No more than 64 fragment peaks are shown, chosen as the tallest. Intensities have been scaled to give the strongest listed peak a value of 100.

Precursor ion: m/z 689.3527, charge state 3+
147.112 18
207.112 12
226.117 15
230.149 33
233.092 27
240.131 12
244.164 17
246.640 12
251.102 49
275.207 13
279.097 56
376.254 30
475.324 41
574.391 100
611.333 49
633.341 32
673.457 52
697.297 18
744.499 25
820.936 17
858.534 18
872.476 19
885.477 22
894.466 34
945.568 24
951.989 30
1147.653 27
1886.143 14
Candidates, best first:
  YDFSDKYTTSNAVVVTKK (very high)
Theoretical neutral mass: 2065.0368 Da | Share of listed intensity explained: 74% | Cleavages seen: 13 of 17 | Source protein: Cystine ABC transporter (Substrate-binding lipoprotein) (BATR1942_20480, A0ABM5M4V6) | Position in protein: 122-139 | Protein's organism: Bacillus atrophaeus | Precursor neutral mass: 2065.036 Da | Residues whose order the peaks leave open: S4-Y7
Ions assigned: 147.112 -> y(1), 230.149 -> internal TK, 251.102 -> a(2), 275.207 -> y(2), 279.097 -> b(2), 376.254 -> y(3), 475.324 -> y(4), 574.391 -> y(5), 673.457 -> y(6), 697.297 -> b(12)++, 744.499 -> y(7), 820.936 -> y(15)++, 858.534 -> y(8), 885.477 -> y(16)-H2O++, 894.466 -> y(16)++, 945.568 -> y(9), 951.989 -> y(17)++, 1147.653 -> y(11)

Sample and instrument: Sample organism: Bacillus atrophaeus ATCC 9372. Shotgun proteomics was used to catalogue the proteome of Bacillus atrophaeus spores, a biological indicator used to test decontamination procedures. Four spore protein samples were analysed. Cleavage enzyme: trypsin. Instrument | Q Exactive HF.